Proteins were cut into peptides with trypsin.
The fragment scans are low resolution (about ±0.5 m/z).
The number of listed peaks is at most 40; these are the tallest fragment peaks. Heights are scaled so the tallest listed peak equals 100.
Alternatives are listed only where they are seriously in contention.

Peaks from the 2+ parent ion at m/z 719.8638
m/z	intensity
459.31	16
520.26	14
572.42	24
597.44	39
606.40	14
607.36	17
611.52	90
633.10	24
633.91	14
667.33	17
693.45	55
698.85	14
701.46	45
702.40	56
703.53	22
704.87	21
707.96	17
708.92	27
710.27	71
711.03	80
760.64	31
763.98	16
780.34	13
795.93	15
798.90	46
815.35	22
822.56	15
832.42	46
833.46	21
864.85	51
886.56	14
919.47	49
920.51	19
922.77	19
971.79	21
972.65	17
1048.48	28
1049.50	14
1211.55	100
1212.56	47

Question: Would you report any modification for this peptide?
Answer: None to report.

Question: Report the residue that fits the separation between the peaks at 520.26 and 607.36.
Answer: The distance between the peaks is 87.10, which fits the residue mass of serine (S), 87.03.

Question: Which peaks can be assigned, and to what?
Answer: y5 at 459.31; b4 at 520.26; y6 at 572.42; y11++ at 606.40; b5 at 607.36; precursor-H2O++ at 711.03; y8 at 832.42; y8 isotope at 833.46; y9 at 919.47; y9 isotope at 920.51; y10 at 1048.48; y11 at 1211.55; y11 isotope at 1212.56

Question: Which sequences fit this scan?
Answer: VQYESPYISAGPK (confident)